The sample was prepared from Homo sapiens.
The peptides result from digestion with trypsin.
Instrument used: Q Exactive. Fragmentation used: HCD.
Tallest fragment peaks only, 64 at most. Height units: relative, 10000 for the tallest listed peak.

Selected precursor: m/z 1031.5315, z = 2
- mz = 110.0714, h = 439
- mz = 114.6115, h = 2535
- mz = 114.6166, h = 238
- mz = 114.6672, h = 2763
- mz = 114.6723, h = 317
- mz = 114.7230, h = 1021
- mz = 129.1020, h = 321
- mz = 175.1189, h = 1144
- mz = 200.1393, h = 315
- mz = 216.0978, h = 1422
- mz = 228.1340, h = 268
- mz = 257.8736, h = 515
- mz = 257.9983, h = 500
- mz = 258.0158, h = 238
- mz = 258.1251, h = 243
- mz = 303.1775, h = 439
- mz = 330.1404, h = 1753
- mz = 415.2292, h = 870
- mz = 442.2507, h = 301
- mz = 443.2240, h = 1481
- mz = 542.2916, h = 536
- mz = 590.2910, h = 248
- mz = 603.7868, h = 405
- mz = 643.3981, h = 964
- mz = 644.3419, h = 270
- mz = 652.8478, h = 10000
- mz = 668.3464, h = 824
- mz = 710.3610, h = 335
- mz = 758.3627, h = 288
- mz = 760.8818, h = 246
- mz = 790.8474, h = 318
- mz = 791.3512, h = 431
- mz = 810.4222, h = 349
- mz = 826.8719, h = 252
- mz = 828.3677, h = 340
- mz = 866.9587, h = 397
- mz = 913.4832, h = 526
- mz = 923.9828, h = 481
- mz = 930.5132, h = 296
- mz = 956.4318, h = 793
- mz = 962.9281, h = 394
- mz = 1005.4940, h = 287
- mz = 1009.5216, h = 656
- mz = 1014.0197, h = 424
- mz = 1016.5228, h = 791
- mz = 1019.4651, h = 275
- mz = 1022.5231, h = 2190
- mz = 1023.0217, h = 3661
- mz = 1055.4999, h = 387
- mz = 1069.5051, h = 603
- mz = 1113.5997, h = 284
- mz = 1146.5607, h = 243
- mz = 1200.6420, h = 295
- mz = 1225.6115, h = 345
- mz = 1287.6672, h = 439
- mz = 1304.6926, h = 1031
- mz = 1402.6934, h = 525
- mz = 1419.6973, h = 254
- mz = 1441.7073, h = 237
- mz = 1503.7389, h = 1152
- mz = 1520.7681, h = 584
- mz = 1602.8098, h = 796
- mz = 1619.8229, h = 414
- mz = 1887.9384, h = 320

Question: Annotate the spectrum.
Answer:
- y_1, 175.1189
- internal NI-CO, 200.1393
- b_2, 216.0978
- internal NI, 228.1340
- y_2, 303.1775
- b_3, 330.1404
- a_4, 415.2292
- y_3-NH3, 442.2507
- b_4, 443.2240
- b_5, 542.2916
- y_5, 643.3981
- y_12-NH3++, 644.3419
- y_12++, 652.8478
- y_13++, 710.3610
- b_7, 758.3627
- y_14++, 760.8818
- y_15++, 810.4222
- b_8-NH3, 828.3677
- y_16++, 866.9587
- y_8-NH3, 913.4832
- y_17++, 923.9828
- y_8, 930.5132
- b_10, 1019.4651
- precursor-H2O++, 1022.5231
- precursor-NH3++, 1023.0217
- y_10-NH3, 1113.5997
- y_11-NH3, 1200.6420
- y_12-NH3, 1287.6672
- y_12, 1304.6926
- y_13-NH3, 1402.6934
- y_14-NH3, 1503.7389
- y_14, 1520.7681
- y_15-NH3, 1602.8098
- y_15, 1619.8229
- b_18, 1887.9384

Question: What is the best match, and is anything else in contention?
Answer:
1) SQNIVTDSSSLSAEAIRQR (near certain)

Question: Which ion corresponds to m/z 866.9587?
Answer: That's y_16++ at m/z 866.9587, in other words the last 16 residues (IVTDSSSLSAEAIRQR), charge 2+.

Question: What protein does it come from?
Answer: Spectrin beta chain, non-erythrocytic 1 (SPTBN1, Q01082), residues 1548 to 1566.